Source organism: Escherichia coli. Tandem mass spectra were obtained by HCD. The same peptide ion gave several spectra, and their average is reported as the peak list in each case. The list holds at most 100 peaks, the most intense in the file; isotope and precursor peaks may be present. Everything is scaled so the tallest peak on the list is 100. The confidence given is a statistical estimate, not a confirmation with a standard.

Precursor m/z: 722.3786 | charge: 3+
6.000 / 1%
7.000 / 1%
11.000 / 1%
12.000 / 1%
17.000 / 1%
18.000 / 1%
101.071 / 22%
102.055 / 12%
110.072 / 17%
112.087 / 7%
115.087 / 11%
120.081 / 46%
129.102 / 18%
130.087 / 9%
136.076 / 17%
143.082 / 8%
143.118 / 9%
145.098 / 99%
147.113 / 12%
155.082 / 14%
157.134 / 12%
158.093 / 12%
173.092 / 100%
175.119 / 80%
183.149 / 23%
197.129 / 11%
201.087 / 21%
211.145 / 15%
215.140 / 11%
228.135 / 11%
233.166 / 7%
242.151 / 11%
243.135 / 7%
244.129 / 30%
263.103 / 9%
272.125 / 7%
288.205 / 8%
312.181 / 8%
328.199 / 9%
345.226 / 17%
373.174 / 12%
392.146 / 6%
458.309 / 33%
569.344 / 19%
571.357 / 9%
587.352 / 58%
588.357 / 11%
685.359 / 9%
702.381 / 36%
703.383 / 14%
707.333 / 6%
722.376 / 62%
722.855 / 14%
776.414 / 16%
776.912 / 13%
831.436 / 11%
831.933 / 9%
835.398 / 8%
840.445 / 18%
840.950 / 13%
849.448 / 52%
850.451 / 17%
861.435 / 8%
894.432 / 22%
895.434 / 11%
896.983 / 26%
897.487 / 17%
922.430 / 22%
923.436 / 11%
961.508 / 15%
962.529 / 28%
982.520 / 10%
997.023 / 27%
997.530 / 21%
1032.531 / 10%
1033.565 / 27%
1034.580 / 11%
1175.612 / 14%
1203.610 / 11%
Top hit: TAAELQAQSPLALFDELGLR + a sodium ion in place of a proton (+21.982 Da) (site open)
Posterior probability: 99%
Labelled peaks: immonium Q 101.071, immonium E 102.055, immonium R-NH3 112.087, int(AA-CO) 115.087, immonium F 120.081, int(AA) 143.082, a2+ 145.098, b2-H2O+ 155.082, y1-NH3+ 158.093, b2+ 173.092, y1+ 175.119, int(PL-CO) 183.149, int(PL) 211.145, int(EL-CO) 215.140, int(LQ) 242.151, int(EL) 243.135, b3+ 244.129, int(FD) 263.103, y2+ 288.205, y3-NH3+ 328.199, y3+ 345.226, int(FDE) 392.146, y4+ 458.309, y5-H2O+ 569.344, y5+ 587.352, y5+ isotope 588.357, y6-NH3+ 685.359, y6+ 702.381, y6+ isotope 703.383, b7+ 707.333, precursor+++ 722.376, y7-H2O+ 831.436, b8+ 835.398, y7+ 849.448, y7+ isotope 850.451, a9+ 894.432, a9+ isotope 895.434, b9+ 922.430, b9+ isotope 923.436, y17++ 961.508, y8+ 962.529, y18++ 997.023, y18++ isotope 997.530, y19++ 1032.531, y9+ 1033.565, y9+ isotope 1034.580, a12+ 1175.612, b12+ 1203.610